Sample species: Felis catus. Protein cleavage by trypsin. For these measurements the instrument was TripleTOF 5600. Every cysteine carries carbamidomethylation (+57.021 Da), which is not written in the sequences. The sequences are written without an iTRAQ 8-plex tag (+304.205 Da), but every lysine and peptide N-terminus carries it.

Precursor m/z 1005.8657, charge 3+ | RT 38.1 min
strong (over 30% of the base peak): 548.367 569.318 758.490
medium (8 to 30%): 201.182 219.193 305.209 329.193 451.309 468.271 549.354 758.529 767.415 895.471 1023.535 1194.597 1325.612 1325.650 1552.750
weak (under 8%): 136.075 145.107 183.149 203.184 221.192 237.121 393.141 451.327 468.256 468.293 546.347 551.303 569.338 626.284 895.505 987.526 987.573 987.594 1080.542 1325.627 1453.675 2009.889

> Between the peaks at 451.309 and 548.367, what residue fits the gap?
The step is 97.058; proline (P) has residue mass 97.053 and matches it.

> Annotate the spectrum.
{"y1 +K": 451.309, "y2 +P": 548.367, "y4 +PI": 758.490, "y7 +GGD": 987.573, "b1 +Y": 468.271, "b2 +T": 569.318, "b4 +PT": 767.415, "b5 +Q": 895.471, "b6 +Q": 1023.535, "b7 +G": 1080.542, "b8 +N": 1194.597, "b9 +M": 1325.650, "b10 +Q": 1453.675, "b11 +V": 1552.750, "b2-H2O": 551.303, "int PTQQGN": 626.284, "imm(Y)": 136.075, "cleaved tag": 305.209}

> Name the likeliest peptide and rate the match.
#1 YTPTQQGNMQVLVTYGGDPIPK | secure

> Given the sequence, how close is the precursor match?
A theoretical m/z of 1005.8738 puts the error at -8.1 ppm.

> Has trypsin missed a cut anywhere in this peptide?
Count: 0.

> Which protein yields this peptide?
Calponin-homology (CH) domain-containing protein (FLNB, A0ABI7YC43), residues 910 to 931.

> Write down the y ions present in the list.
y1, y2, y4 and y7.